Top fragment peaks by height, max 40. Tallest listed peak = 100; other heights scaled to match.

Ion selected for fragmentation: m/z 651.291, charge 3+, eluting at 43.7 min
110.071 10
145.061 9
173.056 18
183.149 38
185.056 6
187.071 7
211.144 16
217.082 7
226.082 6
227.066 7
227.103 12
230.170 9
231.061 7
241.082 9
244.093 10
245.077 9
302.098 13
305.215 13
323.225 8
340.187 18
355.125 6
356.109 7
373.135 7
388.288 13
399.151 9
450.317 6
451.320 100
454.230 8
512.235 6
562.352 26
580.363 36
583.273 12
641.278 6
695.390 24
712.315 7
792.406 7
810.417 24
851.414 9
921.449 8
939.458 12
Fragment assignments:
y1 +K(tmtpro): 451.320
y2 +E: 580.363
y3 +D: 695.390
y4 +D: 810.417
y5 +E: 939.458
b2 +DG: 173.056
b3 +E: 302.098
b4 +P: 399.151
b5 +I: 512.235
b6 +E: 641.278
y2-H2O: 562.352
y4-H2O: 792.406
y5-H2O: 921.449
a2: 145.061
int PI-CO: 183.149
int GE: 187.071
int PI: 211.144
int ED-CO: 217.082
int EN-H2O: 226.082
int ED-H2O: 227.066
int EP: 227.103
int DD: 231.061
int EN: 244.093
int ED: 245.077
int EPI: 340.187
int ENE-H2O: 355.125
int ENE: 373.135
int PIEN: 454.230
int PIENE: 583.273
int PIENEE: 712.315
tag ion: 305.215
Best match: DGEPIENEEEDDEK(tmtpro) [confident]
Mods: a TMTpro tag on K14
Elemental formula: C73[13C]7H123N17[15N]2O37
Share of listed intensity explained: 87%
Bonds covered: 10 of 13
Protein match: Neural cell adhesion molecule 1 (Ncam1, P13596)
Species: Rattus norvegicus
Neutral mass: 1950.851 Da
Stretches of unproven order: D1-G2, N7-E9

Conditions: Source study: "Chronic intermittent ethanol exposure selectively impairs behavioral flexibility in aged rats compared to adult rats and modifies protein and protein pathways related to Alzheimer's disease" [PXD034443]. organism=Rattus norvegicus. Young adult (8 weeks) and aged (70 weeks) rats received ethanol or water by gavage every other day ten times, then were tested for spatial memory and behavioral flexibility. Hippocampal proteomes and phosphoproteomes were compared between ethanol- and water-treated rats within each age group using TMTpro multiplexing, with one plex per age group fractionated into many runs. Recorded for this sample: material: hippocampus; time: young adult (8 weeks old at start); tmt mix: ethanol gavage and water gavage rats; fraction: 8. Digestion enzyme: trypsin. Run on Q Exactive HF.